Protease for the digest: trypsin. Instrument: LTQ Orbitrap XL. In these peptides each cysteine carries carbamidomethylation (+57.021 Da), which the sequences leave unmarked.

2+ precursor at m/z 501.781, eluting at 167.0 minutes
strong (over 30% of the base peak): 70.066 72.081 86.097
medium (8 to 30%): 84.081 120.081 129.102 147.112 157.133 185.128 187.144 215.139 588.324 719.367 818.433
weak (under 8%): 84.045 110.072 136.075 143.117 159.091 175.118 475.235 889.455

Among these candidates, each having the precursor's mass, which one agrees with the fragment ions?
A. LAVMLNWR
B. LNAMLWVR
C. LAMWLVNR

A (LAVMLNWR).

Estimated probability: 99%
Explained peaks:
- y1, 175.118
- y3, 475.235
- y4, 588.324
- y5, 719.367
- y6, 818.433
- b2, 185.128
- a2, 157.133
- immonium V, 72.081
- immonium L/I, 86.097
- immonium W, 159.091